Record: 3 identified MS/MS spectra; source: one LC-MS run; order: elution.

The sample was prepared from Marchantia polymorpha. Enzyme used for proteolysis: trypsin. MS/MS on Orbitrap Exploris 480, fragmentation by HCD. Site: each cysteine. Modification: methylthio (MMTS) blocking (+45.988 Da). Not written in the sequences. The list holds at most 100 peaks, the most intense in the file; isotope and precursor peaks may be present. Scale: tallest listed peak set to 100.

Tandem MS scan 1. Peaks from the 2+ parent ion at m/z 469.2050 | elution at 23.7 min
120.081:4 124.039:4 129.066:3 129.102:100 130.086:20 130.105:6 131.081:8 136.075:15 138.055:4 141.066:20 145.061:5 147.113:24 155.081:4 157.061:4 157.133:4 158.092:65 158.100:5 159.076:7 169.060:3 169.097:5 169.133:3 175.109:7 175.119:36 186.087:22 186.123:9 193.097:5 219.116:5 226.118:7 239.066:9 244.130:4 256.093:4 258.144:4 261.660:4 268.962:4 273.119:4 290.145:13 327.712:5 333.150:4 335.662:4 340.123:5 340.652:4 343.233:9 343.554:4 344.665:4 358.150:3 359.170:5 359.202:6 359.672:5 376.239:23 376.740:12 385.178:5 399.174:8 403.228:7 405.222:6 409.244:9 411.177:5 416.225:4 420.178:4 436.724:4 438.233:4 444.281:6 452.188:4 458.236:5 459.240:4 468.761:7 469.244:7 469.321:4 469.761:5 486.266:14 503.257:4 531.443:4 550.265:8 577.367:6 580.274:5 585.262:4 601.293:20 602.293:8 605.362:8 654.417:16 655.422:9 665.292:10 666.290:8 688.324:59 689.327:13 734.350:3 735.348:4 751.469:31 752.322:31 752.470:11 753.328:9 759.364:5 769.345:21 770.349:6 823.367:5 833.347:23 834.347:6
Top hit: NASDM[+15.9949]LDR - 99%
Precursor mass error: -1.8 ppm | Intensity explained: 35% | Bonds covered: 7 of 7
Identified fragments: a2 at 158.092 | y6-CH4SO at 688.324 | y1 at 175.119 | y6 at 752.322 | b2 at 186.087 | y5-CH4SO at 601.293 | y4-CH4SO at 486.266 | y6-CH4SO+i at 689.327 | y2 at 290.145 | y5 at 665.292 | y6+i at 753.328 | y5-CH4SO+i at 602.293 | y4 at 550.265 | y5+i at 666.290 | y3 at 403.228 | y7-CH4SO at 759.364 | y7 at 823.367 | b3 at 273.119 | y5(2+) at 333.150 | b3-NH3 at 256.093 | b2-NH3 at 169.060

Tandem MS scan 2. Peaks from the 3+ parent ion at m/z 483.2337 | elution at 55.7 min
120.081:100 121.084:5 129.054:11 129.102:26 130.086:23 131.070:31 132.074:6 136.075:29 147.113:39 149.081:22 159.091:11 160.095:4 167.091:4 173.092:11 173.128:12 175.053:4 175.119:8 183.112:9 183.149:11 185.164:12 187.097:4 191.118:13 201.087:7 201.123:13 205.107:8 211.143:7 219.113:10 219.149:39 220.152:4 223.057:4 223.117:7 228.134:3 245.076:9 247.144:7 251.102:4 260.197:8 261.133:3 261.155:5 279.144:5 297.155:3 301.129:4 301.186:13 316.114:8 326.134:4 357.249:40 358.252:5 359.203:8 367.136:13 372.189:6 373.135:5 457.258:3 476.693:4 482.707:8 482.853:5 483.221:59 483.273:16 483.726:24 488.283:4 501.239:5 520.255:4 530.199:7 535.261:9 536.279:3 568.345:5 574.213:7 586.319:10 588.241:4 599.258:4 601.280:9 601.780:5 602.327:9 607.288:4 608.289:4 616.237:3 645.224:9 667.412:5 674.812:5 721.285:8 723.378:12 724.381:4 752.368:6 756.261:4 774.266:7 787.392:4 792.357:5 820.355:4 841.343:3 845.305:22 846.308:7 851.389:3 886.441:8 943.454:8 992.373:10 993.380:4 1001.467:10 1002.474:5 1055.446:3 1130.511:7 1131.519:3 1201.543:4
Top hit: VFAEDYHNDPLK - 99%
Precursor mass error: +0.9 ppm | Intensity explained: 43% | Bonds covered: 10 of 11
Identified fragments: immonium F at 120.081 | y3 at 357.249 | a2 at 219.149 | y1 at 147.113 | immonium Y at 136.075 | y1-H2O at 129.102 | y1-NH3 at 130.086 | int(HND) at 367.136 | y6 at 723.378 | y5 at 586.319 | y8 at 1001.467 | y10(2+) at 601.280 | int(AED) at 316.114 | y2 at 260.197 | y7 at 886.441 | b2 at 247.144 | int(DYHN) at 530.199 | y9 at 1130.511 | y8(2+) at 501.239 | immonium F+i at 121.084 | y3+i at 358.252 | y8+i at 1002.474 | y10(2+)+i at 601.780 | y11(2+) at 674.812 | y6+i at 724.381 | a2+i at 220.152 | y10 at 1201.543 | y9+i at 1131.519

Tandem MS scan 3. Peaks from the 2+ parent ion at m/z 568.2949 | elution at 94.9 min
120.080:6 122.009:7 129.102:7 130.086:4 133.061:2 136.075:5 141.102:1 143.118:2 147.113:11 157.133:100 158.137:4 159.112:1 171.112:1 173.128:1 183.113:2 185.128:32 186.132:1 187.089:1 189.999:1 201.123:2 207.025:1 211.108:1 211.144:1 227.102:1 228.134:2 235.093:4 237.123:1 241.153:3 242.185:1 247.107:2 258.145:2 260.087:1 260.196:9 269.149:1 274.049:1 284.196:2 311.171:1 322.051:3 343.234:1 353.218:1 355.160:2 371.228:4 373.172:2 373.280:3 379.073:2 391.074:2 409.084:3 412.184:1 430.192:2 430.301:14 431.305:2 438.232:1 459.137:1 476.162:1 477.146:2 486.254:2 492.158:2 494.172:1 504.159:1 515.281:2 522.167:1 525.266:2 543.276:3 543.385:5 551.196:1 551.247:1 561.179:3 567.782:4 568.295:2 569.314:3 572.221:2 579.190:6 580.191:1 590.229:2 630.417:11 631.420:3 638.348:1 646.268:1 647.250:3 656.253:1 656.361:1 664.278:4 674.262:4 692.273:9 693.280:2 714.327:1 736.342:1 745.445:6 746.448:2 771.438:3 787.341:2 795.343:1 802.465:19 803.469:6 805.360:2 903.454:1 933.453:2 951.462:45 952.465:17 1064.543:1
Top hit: ALCGDSLGLIK - 99%
Precursor mass error: -2.2 ppm | Intensity explained: 71% | Bonds covered: 10 of 10
Identified fragments: a2 at 157.133 | y9 at 951.462 | b2 at 185.128 | y8 at 802.465 | y9+i at 952.465 | y4 at 430.301 | y6 at 630.417 | y1 at 147.113 | y2 at 260.196 | y1-H2O at 129.102 | y8+i at 803.469 | y7 at 745.445 | y5 at 543.385 | a2+i at 158.137 | y1-NH3 at 130.086 | int(SLGL) at 371.228 | int(CGD) at 322.051 | int(CGDS) at 409.084 | y3 at 373.280 | y6+i at 631.420 | prec(2+) at 568.295 | int(LG-CO) at 143.118 | int(GDSL) at 373.172 | int(SL) at 201.123 | y4+i at 431.305 | y7+i at 746.448 | int(LGL) at 284.196 | int(SL-H2O) at 183.113 | int(SLG) at 258.145 | y9-H2O at 933.453 | int(CG) at 207.025 | int(LG) at 171.112 | int(SL-CO) at 173.128 | y10 at 1064.543 | b2+i at 186.132 | y2-H2O at 242.185 | int(GDS) at 260.087